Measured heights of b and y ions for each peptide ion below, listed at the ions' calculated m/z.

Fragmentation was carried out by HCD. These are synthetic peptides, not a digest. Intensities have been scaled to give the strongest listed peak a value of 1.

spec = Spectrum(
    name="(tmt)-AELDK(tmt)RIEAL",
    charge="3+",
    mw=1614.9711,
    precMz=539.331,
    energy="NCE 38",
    peaks=[(132.102, 0.07, "y1"), (203.139, 0.05, "y2"), (301.207, 0.05, "b1"), (430.250, 0.14, "b2"), (479.816, 1.00, "y6^2+"), (508.313, 0.08, "b5^2+"), (537.329, 0.03, "y7^2+"), (543.334, 0.05, "b3"), (593.871, 0.05, "y8^2+"), (601.367, 0.01, "y5"), (658.361, 0.41, "b4")]
)

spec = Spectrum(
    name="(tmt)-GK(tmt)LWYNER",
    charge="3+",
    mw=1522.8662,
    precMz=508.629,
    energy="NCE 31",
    peaks=[(175.119, 0.78, "y1"), (287.192, 0.02, "b1"), (304.162, 0.03, "y2"), (322.728, 0.09, "b2^2+"), (379.270, 0.24, "b3^2+"), (418.204, 0.02, "y3"), (472.310, 0.45, "b4^2+"), (553.842, 0.30, "b5^2+"), (581.268, 0.10, "y4"), (610.863, 0.48, "b6^2+"), (619.348, 0.08, "y7^2+"), (675.385, 1.00, "b7^2+"), (767.347, 0.09, "y5"), (880.431, 0.08, "y6")]
)

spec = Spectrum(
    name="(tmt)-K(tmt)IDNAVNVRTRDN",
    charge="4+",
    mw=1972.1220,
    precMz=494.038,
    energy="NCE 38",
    peaks=[(133.061, 0.04, "y1"), (248.088, 0.01, "y2"), (294.218, 0.12, "b1^2+"), (350.760, 0.07, "b2^2+"), (380.707, 0.01, "y6^2+"), (404.189, 0.01, "y3"), (408.273, 0.60, "b3^2+"), (465.295, 0.98, "b4^2+"), (500.813, 1.00, "b5^2+"), (505.237, 0.07, "y4"), (522.781, 0.12, "y9^2+"), (523.987, 0.04, "b10^3+"), (550.347, 0.17, "b6^2+"), (579.802, 0.12, "y10^2+"), (607.369, 0.24, "b7^2+"), (637.316, 0.04, "y11^2+"), (656.903, 0.02, "b8^2+"), (693.858, 0.01, "y12^2+")]
)

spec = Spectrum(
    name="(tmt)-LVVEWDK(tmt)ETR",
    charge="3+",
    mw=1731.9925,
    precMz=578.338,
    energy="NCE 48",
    peaks=[(175.119, 0.58, "y1"), (276.167, 0.86, "y2"), (343.254, 1.00, "b1"), (381.737, 0.24, "y4^2+"), (405.209, 0.06, "y3"), (439.251, 0.03, "y5^2+"), (442.323, 0.83, "b2"), (532.290, 0.05, "y6^2+"), (541.391, 0.35, "b3"), (596.812, 0.01, "y7^2+"), (646.346, 0.02, "y8^2+"), (664.903, 0.01, "b7^2+"), (670.434, 0.24, "b4"), (695.880, 0.02, "y9^2+"), (762.467, 0.09, "y4"), (856.513, 0.01, "b5"), (877.494, 0.03, "y5"), (971.540, 0.06, "b6"), (1063.573, 0.03, "y6"), (1192.616, 0.03, "y7"), (1291.684, 0.03, "y8")]
)

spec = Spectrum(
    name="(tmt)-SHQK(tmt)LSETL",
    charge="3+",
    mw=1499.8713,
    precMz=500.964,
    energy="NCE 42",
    peaks=[(132.102, 0.59, "y1"), (227.634, 0.23, "b2^2+"), (233.150, 0.41, "y2"), (291.664, 0.67, "b3^2+"), (317.202, 0.31, "b1"), (454.261, 1.00, "b2"), (470.292, 0.99, "b4^2+"), (526.834, 0.30, "b5^2+"), (570.351, 0.25, "b6^2+"), (582.320, 0.16, "b3"), (634.872, 0.24, "b7^2+"), (919.566, 0.03, "y6")]
)